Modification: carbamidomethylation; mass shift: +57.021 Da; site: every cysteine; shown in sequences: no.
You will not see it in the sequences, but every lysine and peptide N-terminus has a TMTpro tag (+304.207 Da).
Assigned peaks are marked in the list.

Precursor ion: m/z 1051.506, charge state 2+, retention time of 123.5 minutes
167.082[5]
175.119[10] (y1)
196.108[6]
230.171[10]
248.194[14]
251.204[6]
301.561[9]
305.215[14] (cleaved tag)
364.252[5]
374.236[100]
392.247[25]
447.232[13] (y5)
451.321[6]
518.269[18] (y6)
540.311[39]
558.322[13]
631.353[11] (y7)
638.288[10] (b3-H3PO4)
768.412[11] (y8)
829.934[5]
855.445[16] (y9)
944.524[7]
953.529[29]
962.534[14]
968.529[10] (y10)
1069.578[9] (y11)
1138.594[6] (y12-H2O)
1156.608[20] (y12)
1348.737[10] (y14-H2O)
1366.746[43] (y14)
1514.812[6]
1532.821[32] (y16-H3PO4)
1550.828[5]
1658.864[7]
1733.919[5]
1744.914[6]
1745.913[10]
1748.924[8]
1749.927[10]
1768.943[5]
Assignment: S(ph)PS(ph)PISTLSHLAGSAGR
Confidence: highly likely
Other contenders: nothing close
Modifications: phosphorylation on S1 and phosphorylation on S3 | Molecular formula: C77[13C]7H143N23[15N]2O33P2 | Share of listed intensity explained: 39% | Bonds covered: 10 of 16 | Stretches of unproven order: S1-S3, P4-I5, G13-G16

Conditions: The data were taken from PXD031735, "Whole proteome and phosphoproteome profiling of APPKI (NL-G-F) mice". Sample origin: Mus musculus. Recorded for this sample: material: brain. Proteolysis: trypsin. The instrument in this experiment was Q Exactive HF; ions were fragmented by HCD.